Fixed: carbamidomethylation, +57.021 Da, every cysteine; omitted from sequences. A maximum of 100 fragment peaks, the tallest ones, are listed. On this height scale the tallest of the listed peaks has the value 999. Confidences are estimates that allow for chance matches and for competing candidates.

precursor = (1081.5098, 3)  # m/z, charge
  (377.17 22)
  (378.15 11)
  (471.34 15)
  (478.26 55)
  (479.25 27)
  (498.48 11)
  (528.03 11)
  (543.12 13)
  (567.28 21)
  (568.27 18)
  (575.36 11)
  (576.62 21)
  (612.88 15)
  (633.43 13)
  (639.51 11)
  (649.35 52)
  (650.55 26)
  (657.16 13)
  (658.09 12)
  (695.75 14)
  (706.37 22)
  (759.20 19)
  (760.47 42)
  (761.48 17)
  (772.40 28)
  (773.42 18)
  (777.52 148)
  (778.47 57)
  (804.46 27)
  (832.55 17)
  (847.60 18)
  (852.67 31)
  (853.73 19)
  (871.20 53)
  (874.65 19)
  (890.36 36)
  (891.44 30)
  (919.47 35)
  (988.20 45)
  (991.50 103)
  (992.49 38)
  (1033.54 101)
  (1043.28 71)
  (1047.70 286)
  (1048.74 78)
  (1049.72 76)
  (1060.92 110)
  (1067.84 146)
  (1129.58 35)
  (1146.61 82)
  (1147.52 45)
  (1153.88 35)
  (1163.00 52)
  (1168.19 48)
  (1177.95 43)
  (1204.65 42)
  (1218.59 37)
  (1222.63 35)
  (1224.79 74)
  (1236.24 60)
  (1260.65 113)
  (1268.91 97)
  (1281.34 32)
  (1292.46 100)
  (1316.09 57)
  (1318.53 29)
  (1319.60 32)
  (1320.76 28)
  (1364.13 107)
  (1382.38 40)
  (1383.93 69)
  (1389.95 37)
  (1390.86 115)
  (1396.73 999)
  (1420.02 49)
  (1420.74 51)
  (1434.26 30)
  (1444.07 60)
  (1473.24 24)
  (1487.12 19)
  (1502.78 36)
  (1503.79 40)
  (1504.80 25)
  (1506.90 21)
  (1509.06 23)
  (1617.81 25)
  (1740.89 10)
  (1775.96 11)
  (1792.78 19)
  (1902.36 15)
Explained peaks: 377.17 y3 +TTR; 478.26 y4 +T; 649.35 y5 +K[Carbamyl]; 777.52 y6 +Q; 991.50 y8 +TI; 1740.89 y15; 871.20 y15 2+; 1236.24 y22 2+; 471.34 b4; 772.40 b7 +GED; 919.47 b8 +F; 1033.54 b9 +N; 1146.61 b10 +L; 1318.53 b12 +GD; 1502.78 b14 +AL; 1617.81 b15 +D; 760.47 y6-NH3; 804.46 y14-H2O 2+; 1129.58 b10-NH3; 988.20 b19-H2O 2+; 1168.19 b22-H2O 2+; 1224.79 b23-H2O 2+; 650.55 y5 M+1; 761.48 y6-NH3 M+1; 778.47 y6 M+1; 992.49 y8 M+1; 1147.52 b10 M+1; 1503.79 b14 M+1
Putative peptide: LLEDGEDFNLGDALDSSNSMQTIQK[Carbamyl]TTTR (90%)
Chemical formula: C133H216N38O54S; Theoretical neutral mass: 3241.5045 Da; Share of listed intensity explained: 27%; Bond coverage: 13 of 28; From protein: Keratin, type I cytoskeletal 18 (KRT18, P05783); Protein positions: 383-411; Neutral mass: 3241.508 Da; Order taken from the database: L1-D4, G5-D7, G11-D12, A13-L14, S16-Q21, T22-I23, T27-R29

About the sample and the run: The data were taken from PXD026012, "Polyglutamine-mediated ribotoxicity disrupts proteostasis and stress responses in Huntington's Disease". The study covers Homo sapiens and Mus musculus. The sample: method: CID, ion trap MS/MS peak list (MaxQuant). Proteolysis: trypsin. Fragment tolerance: 0.5 m/z.